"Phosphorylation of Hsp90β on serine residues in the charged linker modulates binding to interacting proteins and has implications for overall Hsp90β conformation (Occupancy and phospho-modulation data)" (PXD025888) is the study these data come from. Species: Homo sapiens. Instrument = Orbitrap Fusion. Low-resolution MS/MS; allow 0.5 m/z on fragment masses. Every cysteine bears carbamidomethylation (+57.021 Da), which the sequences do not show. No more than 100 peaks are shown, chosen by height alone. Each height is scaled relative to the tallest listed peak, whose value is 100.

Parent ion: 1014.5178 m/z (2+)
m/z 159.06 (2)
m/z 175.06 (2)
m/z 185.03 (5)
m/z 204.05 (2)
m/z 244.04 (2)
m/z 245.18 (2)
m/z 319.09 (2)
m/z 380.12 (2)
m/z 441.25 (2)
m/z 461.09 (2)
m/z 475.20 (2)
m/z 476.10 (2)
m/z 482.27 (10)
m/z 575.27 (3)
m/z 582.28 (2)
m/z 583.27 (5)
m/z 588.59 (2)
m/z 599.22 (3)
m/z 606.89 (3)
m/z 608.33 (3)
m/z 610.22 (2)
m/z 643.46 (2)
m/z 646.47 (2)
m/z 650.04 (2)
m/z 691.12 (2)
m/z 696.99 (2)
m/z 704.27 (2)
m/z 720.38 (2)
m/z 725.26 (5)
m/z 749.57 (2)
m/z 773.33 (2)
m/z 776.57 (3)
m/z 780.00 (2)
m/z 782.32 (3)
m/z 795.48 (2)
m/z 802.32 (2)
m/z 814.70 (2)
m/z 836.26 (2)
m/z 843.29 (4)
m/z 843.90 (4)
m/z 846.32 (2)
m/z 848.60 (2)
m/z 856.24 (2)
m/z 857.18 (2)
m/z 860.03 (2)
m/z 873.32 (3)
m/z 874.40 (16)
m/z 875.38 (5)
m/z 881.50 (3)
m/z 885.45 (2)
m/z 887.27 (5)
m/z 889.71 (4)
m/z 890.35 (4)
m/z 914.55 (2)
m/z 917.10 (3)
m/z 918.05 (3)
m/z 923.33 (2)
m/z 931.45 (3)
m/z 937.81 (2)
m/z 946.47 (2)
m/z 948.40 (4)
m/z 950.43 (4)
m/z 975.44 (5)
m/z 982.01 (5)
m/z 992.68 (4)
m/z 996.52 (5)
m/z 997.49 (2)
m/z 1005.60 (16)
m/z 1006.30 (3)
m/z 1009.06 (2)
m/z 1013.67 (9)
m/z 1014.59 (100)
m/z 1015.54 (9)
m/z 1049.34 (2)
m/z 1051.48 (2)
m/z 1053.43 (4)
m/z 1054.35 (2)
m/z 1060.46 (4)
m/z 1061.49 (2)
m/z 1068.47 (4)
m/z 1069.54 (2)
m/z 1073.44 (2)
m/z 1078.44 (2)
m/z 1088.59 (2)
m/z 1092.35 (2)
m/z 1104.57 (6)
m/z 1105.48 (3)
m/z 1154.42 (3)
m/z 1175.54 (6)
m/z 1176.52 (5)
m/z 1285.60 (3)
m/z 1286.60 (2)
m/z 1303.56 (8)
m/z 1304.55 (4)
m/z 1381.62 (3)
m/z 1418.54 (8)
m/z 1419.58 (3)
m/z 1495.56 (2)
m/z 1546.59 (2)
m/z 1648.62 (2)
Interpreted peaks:
- 185.03: y1 +R(+10)
- 482.27: y4 +PSL
- 583.27: y5 +T
- 720.38: y6 +H
- 874.40: y8 +PG
- 975.44: y9 +T
- 1104.57: y10 +E
- 1175.54: y11 +A
- 1303.56: y12 +Q
- 1418.54: y13 +D
- 846.32: y15(2+) +SW
- 946.47: y17(2+) +LS
- 610.22: b5
- 725.26: b6 +D
- 1053.43: b9 +QAE
- 1154.42: b10 +T
- 1546.59: b14
- 1285.60: y12-H2O
- 319.09: b3-H2O
- 836.26: b7-NH3
- 582.28: a5
- 1005.60: p-H2O(2+)
- 159.06: W immonium
- 875.38: y8 isotope
- 1054.35: b9 isotope
- 1105.48: y10 isotope
- 1304.55: y12 isotope
- 1419.58: y13 isotope
Rank 1: K(+8)LSSWDQAETPGHTPSLR(+10)
Reliability: 0.99
Next best: none in contention
Mods: a heavy SILAC label on K1 and a heavy SILAC label on R18 | Molecular formula: C75[13C]12H136N20[15N]6O29 | Calculated monoisotopic mass: 2027.0191 Da | Order taken from the database: L2-S3, S4-W5, P11-G12, P15-L17